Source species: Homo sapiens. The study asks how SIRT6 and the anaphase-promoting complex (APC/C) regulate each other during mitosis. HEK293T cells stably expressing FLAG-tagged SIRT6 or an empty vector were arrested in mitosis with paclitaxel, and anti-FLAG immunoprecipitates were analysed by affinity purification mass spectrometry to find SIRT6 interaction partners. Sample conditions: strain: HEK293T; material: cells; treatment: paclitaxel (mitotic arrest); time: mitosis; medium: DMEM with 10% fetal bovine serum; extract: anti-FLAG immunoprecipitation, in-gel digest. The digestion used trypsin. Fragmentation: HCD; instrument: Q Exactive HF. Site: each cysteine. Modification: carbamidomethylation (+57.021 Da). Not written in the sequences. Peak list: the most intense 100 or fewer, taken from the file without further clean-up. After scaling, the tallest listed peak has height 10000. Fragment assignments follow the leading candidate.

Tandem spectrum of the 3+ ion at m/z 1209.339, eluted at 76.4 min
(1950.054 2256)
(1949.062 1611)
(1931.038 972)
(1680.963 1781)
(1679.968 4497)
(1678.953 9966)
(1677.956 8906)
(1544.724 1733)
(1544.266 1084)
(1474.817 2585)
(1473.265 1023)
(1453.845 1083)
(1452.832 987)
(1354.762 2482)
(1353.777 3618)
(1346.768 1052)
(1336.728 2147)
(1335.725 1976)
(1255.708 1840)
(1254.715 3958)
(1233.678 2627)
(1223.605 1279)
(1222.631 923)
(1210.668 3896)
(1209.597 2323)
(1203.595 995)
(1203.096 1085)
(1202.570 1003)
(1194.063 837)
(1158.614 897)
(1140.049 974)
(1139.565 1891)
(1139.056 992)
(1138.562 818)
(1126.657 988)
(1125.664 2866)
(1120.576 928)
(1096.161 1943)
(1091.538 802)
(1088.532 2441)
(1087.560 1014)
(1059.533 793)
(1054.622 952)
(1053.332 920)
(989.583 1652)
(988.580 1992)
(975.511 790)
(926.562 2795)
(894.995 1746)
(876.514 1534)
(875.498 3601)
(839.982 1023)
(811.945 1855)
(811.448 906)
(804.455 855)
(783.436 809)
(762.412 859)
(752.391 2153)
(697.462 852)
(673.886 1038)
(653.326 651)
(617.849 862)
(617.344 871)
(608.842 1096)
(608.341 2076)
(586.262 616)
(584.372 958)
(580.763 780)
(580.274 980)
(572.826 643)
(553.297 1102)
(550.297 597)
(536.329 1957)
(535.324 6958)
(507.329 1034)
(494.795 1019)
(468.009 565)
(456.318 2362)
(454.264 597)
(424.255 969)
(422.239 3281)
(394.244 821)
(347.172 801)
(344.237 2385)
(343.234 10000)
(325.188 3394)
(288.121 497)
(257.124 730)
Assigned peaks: 343.234 [y3], 456.318 [y4], 584.372 [y5], 697.462 [y6], 926.562 [y8], 1054.622 [y9], 1125.664 [y10], 1254.715 [y11], 1353.777 [y12], 1452.832 [y13], 1677.956 [y15], 535.324 [b6], 804.455 [b9], 875.498 [b10], 988.580 [b11], 1233.678 [b14], 1346.768 [b15], 1474.817 [b16], 1949.062 [b20], 1336.728 [y12-NH3], 894.995 [y16-NH3²⁺], 1931.038 [b20-H2O], 507.329 [a6], 257.124 [QQ internal], 325.188 [PQV internal], 347.172 [QFA internal], 422.239 [PPAGV internal], 424.255 [PQVV internal], 454.264 [PTAAL internal], 553.297 [PQVVE internal], 344.237 [y3 M+1], 536.329 [b6 M+1], 989.583 [b11 M+1], 1255.708 [y11 M+1], 1453.845 [y13 M+1], 1678.953 [y15 M+1], 1679.968 [y15 M+2], 1680.963 [y15 M+3], 1950.054 [b20 M+1]
Proposed peptide: LPPAGVPTAALSSALQFAQQPQVVEAQTQLQIPVK 98%
Elemental formula: C164H269N43O49
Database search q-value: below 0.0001
Neutral mass: 3624.995 Da